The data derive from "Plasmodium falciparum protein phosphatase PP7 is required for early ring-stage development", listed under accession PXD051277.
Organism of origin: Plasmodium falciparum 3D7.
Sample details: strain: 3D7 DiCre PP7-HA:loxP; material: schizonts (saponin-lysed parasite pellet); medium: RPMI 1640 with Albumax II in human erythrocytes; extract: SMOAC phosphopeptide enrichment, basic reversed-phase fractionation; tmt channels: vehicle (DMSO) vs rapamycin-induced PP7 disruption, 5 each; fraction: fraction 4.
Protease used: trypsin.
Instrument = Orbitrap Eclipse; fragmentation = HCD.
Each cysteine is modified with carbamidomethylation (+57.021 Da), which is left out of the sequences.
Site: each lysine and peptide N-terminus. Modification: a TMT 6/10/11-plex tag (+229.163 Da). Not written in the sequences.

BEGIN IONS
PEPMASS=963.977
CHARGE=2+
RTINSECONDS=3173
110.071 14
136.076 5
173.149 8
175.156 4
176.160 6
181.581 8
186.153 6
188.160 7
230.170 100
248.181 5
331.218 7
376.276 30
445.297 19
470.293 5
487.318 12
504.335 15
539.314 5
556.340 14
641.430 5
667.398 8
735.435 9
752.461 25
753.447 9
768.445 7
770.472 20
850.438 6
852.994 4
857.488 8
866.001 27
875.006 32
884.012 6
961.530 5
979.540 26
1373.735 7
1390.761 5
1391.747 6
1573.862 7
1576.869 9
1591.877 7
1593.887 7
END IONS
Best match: TRS(+79.97)LT(+79.97)PNTYQK
Certainty: 0.98
Not ruled out: nothing close
Mods: phosphorylation on S3 and phosphorylation on T5; Share of listed intensity explained: 47%; Organism: Plasmodium falciparum
Labelled peaks: 376.276 [y1]; 504.335 [y2]; 667.398 [y3]; 768.445 [y4]; 979.540 [y6]; 331.218 [b1]; 487.318 [b2]; 961.530 [y6-H2O]; 470.293 [b2-NH3]; 556.340 [b3-H3PO4]; 850.438 [b5-H3PO4]; 136.076 [imm Y]; 230.170 [whole tag]